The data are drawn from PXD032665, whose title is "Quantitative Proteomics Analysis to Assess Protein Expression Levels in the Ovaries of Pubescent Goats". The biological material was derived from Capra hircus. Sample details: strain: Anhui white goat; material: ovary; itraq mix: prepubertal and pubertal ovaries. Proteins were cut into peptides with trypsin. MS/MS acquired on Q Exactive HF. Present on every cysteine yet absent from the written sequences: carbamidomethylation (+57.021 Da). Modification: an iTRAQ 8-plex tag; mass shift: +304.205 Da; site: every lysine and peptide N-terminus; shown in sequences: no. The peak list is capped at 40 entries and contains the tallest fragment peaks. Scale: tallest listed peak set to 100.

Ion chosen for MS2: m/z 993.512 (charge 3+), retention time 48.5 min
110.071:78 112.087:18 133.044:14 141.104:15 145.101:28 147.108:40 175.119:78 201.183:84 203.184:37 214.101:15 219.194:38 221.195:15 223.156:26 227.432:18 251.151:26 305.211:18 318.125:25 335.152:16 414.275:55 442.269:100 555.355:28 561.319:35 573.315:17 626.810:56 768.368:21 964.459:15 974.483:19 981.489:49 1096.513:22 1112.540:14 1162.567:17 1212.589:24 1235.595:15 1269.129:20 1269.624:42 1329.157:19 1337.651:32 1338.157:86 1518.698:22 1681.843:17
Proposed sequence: HLTVFENLANPADRDQYELLCR
Match confidence: highly likely
Alternatives: -
PTMs: only the fixed ones; Elemental formula: C123[13C]7H204N37[15N]O40S; Monoisotopic mass: 2977.5023 Da; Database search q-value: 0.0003; Protein: Transferrin-like domain-containing protein (LOC102172488, A0A452EW27); Position in protein: 226-247; Organism: Capra hircus; Residues the ladder does not order: T3-V4, F5-E6, L8-N10, P11-D13, Q16-E18
Annotation:
- b1, 442.27
- y1, 175.12
- imm H, 110.07
- y9++, 626.81
- a1, 414.28
- y7, 981.49
- y21++ M+1, 1269.62
- y4, 561.32
- b2, 555.36
- y2-NH3, 318.13
- y20++, 1212.59
- y8, 1096.51
- y12-NH3, 1518.70
- y12++, 768.37
- y21++, 1269.13
- y16++, 974.48
- whole tag, 305.21
- imm R-NH3, 112.09
- b7++, 573.32
- y2, 335.15
- y9-NH3, 1235.60
- y7-NH3, 964.46
- y18++, 1112.54
- imm C(cam), 133.04